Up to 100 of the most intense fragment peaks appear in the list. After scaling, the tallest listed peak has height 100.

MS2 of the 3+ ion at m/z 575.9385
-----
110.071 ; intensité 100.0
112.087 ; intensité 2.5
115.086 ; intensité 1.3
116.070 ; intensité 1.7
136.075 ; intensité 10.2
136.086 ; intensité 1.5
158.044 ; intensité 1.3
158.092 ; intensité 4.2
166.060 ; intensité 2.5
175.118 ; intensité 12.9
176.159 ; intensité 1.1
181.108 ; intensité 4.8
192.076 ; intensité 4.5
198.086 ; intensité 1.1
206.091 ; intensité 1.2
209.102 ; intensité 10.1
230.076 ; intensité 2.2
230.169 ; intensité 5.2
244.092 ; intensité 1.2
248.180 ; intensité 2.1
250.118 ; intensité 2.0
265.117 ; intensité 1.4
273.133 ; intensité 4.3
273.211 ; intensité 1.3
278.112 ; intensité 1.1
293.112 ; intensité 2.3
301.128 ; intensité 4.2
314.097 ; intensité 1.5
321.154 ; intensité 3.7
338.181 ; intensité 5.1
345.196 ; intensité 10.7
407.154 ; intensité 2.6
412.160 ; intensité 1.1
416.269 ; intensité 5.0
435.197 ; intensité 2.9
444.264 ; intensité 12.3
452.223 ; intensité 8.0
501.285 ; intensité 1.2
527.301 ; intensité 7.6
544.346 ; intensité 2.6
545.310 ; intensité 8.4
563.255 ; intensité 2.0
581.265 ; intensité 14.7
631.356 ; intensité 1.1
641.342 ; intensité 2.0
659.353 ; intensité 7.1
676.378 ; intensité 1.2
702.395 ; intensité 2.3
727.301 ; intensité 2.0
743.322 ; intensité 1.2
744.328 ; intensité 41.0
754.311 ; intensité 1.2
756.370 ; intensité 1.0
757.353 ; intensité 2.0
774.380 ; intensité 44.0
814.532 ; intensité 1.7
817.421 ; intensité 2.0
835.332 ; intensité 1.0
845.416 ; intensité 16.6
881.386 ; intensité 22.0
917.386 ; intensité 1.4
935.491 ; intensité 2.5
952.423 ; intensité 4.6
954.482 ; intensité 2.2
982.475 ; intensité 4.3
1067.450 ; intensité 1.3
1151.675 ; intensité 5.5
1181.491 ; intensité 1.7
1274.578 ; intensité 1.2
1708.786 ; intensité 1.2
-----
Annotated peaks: 175.118 y1 +R; 338.181 y2 +Y; 452.223 y3 +N; 581.265 y4 +E; 744.328 y5 +Y; 881.386 y6 +H; 952.423 y7 +A; 1067.450 y8 +D; 1181.491 y9 +N; 345.196 b1 +(tmt)-D; 444.264 b2 +V; 545.310 b3 +T; 659.353 b4 +N; 774.380 b5 +D; 845.416 b6 +A; 982.475 b7 +H; 1274.578 b9 +YE; 158.092 y1-NH3; 321.154 y2-NH3; 435.197 y3-NH3; 563.255 y4-H2O; 727.301 y5-NH3; 527.301 b3-H2O; 641.342 b4-H2O; 756.370 b5-H2O; 757.353 b5-NH3; 416.269 a2; 631.356 a4; 817.421 a6; 954.482 a7; 181.108 int(AH-CO); 209.102 int(AH); 230.076 int(ND); 244.092 int(EN); 250.118 int(NY-CO); 265.117 int(YE-CO); 273.133 int(HY-CO); 278.112 int(NY); 293.112 int(YE); 301.128 int(HY); 407.154 int(YEN); 110.071 H immonium; 112.087 R-NH3 immonium; 136.075 Y immonium; 230.169 whole tag
Best candidate: (tmt)-DVTNDAHYENYR, 0.99
Modified residues: a TMT 6/10/11-plex tag on the N-terminus
Bonds covered: 11 of 11
Precursor neutral mass: 1724.794 Da

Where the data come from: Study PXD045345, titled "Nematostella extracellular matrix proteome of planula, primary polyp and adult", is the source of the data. The analysed material came from Nematostella vectensis. Recorded for this sample: material: decellularized mesoglea (extracellular matrix). The sample was digested using trypsin. The mass spectrometer used for acquisition was Q Exactive.